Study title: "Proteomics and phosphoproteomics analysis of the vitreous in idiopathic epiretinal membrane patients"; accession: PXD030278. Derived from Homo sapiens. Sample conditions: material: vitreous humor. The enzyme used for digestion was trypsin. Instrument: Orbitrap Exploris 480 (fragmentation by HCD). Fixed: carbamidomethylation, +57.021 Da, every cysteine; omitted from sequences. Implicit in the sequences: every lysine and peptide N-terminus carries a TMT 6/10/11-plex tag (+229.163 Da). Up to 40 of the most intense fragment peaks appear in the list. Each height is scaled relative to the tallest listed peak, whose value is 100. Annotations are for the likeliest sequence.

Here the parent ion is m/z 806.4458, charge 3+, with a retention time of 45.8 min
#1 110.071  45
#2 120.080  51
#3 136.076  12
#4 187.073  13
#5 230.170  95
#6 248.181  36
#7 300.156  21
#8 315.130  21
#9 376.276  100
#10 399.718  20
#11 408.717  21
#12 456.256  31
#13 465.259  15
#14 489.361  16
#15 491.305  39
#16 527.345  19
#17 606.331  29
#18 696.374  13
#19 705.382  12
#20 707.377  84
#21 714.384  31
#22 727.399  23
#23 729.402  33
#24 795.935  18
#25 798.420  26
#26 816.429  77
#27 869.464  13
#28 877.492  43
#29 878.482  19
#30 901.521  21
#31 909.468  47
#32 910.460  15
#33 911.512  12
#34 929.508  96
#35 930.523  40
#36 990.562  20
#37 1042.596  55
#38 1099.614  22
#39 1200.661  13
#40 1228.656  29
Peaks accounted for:
y1+ +K 376.276
y2+ +D 491.305
y3+ +D 606.331
y4+ +T 707.377
y6+ +AV 877.492
y7+ +L 990.562
b3+ +SPL 527.345
b5+ +SD 729.402
b6+ +S 816.429
b7+ +I 929.508
b8+ +L 1042.596
b9+ +G 1099.614
b10+ +E 1228.656
b6-H2O+ 798.420
b7-H2O+ 911.512
a7+ 901.521
a10+ 1200.661
int GE 187.073
int LGE 300.156
int GEQ 315.130
intact tag 230.170
Sequence: SPLSDSILGEQALAVTDDK
Match probability: 0.99
Elemental formula: C99[13C]8H179N23[15N]2O37
Theoretical neutral mass: 2416.3103 Da
Observed mass: 2416.316 Da